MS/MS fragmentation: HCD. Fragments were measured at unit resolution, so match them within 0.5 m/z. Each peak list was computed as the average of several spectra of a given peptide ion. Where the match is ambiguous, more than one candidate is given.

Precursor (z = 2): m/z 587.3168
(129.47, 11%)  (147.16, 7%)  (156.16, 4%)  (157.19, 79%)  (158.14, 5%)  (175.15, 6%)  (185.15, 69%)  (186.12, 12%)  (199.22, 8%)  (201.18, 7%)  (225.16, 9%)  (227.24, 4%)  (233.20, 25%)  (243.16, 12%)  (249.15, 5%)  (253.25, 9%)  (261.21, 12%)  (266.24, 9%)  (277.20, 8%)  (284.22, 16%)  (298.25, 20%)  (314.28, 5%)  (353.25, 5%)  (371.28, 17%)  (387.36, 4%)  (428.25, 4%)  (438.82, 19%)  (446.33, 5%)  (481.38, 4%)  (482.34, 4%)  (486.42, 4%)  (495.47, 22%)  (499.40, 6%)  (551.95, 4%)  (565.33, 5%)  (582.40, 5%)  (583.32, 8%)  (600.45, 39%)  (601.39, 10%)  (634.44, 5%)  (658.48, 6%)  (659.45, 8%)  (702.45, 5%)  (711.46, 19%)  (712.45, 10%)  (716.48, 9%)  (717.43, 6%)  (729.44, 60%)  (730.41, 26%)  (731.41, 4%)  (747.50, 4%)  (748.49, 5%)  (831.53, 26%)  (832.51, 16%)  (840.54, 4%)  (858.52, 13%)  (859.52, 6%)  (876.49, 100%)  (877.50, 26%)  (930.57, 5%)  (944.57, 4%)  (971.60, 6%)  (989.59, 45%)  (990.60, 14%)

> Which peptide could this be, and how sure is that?
ALLFETQSHK
Match probability: 99%
Alternative assignments: none

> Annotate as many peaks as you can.
876.49  y7
157.19  a2
185.15  b2
729.44  y6
989.59  y8
600.45  y5
730.41  y6 M+1
877.50  y7 M+1
495.47  y8++
298.25  b3
438.82  y7++
711.46  y6-H2O
371.28  y3
284.22  y2
990.60  y8 M+1
858.52  y7-H2O
601.39  y5 M+1
712.45  y6-H2O M+1
266.24  y2-H2O
583.32  y5-NH3
147.16  y1
499.40  y4
971.60  y8-H2O
582.40  y5-H2O
353.25  y3-H2O
481.38  y4-H2O
551.95  y9++

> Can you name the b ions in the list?
b2 and b3.

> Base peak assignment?
That's y7 at m/z 876.49, in other words the last 7 residues (FETQSHK), charge 1+.

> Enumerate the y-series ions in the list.
y1, y2, y3, y4, y5, y6, y7, y8 and y9.